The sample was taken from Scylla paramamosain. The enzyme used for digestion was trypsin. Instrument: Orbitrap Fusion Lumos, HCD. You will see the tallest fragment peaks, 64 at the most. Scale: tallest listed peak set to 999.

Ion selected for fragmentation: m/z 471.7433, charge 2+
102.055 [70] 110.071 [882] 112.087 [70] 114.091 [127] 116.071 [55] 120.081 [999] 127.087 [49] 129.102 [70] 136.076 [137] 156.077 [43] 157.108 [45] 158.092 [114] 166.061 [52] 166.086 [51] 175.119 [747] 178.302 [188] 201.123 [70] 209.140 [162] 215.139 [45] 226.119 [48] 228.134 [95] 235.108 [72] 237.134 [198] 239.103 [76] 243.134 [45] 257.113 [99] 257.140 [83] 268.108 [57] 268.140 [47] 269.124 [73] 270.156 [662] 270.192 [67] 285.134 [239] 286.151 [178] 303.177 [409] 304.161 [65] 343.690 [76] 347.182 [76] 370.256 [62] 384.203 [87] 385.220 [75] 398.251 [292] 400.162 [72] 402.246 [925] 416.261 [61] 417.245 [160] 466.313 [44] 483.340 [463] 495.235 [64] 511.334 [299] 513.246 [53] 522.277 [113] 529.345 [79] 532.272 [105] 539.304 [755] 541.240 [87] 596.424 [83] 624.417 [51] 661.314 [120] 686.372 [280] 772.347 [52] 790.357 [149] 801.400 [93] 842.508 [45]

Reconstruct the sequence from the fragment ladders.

A neutral mass of 941.472 Da follows from the precursor at m/z 471.7433 with charge 2+.

Stepping through the y ions from the C-terminus, beginning from water plus a proton (19.018):
y1 175.119: +156.101 = R
y2 303.177: +128.058 = Q
y3 402.246: +99.069 = V
y4 539.304: +137.058 = H
y5 686.372: +147.068 = F
y6 801.400: +115.028 = D
What remains between the final y ion and the whole peptide (MH+)? 141.08 = L/I with the terminal +27.99

b series, reading in from the N-terminus, initial value a proton (1.007):
b2 257.113: +256.106 = a mass that would fit Q + Q
b4 541.240: +284.127 = a gap that may be F + H (this step gives no order)
Delta (MH+ - H2O - last b): 383.23 = a gap, not read here

Record: peptide [Formyl]-IDFHVQR, matched; mass 941.472 Da, calculated. Note that the steps do not separate L from I.

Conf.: strong
Peak assignments:
110.071: imm H
112.087: imm R-NH3
114.091: a1
120.081: imm F
157.108: y1-H2O
158.092: y1-NH3
175.119: y1
209.140: internal-HV-CO
228.134: internal-VQ
237.134: internal-HV
239.103: b2-H2O
257.113: b2
257.140: internal-FH-CO
270.156: y4²⁺
285.134: internal-FH
286.151: y2-NH3
303.177: y2
343.690: y5²⁺
384.203: internal-FHV
385.220: y3-NH3
400.162: internal-DFH
402.246: y3
513.246: a4
522.277: y4-NH3
539.304: y4
541.240: b4
686.372: y5
801.400: y6